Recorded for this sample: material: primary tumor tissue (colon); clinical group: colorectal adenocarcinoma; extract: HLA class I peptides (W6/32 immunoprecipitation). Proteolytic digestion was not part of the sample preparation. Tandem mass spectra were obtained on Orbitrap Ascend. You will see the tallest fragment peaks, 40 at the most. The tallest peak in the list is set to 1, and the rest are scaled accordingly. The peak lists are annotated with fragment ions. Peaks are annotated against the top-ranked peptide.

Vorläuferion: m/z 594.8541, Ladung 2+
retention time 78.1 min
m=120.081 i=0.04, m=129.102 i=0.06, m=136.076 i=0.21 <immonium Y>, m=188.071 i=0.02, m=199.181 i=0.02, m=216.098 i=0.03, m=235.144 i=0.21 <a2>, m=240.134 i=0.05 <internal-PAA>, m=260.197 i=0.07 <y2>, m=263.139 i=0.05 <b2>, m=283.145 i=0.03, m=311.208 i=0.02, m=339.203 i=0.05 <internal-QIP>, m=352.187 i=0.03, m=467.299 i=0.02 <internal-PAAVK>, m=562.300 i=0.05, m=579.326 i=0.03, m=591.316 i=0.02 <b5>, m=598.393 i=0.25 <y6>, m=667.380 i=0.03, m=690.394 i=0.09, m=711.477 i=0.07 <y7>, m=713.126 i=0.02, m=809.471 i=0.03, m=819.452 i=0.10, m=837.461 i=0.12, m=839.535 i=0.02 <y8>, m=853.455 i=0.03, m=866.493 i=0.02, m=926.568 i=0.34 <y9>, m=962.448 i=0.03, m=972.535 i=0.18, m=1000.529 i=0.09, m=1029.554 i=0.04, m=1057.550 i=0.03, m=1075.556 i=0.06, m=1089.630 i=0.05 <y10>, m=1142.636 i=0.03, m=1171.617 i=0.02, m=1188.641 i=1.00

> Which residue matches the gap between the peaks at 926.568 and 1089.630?
The match is tyrosine (Y): gap 163.062, residue mass 163.063.

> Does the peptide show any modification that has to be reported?
No, none to report.

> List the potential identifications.
- VYSQIPAAVKL (confidence 0.99)
Probably co-isolated: RYLEKFYGL [z=2] - y3 352.187, b4 562.300, b5 690.394, b6 837.461, b7 1000.529, b8 1057.550